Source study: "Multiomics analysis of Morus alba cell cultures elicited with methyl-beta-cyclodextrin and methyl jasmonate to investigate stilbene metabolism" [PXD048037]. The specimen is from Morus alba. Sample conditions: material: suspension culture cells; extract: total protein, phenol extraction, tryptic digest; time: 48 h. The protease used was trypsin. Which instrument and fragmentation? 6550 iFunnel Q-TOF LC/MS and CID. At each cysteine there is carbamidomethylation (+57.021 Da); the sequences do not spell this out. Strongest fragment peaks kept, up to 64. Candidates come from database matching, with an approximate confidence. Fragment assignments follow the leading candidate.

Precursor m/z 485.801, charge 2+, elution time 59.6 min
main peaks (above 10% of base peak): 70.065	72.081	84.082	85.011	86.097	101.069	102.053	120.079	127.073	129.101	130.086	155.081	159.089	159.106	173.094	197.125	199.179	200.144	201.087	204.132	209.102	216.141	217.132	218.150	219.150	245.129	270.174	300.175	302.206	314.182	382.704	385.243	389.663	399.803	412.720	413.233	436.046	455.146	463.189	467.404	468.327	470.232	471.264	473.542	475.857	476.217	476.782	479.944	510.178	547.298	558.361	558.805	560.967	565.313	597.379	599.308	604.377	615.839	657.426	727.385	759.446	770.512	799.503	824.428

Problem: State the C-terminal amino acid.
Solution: Residue: lysine (K).

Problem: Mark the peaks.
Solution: {"218.150": "y2", "558.361": "y5", "657.426": "y6", "770.512": "y7", "201.087": "b2", "413.233": "b4", "129.101": "y1-H2O", "130.086": "y1-NH3", "173.094": "a2", "385.243": "a4", "72.081": "immonium V", "84.082": "immonium K-NH3", "86.097": "immonium L/I"}

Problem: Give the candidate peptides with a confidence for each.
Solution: AELVNLLAK
Conf.: probable, 95%

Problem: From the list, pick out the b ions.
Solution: b2 and b4.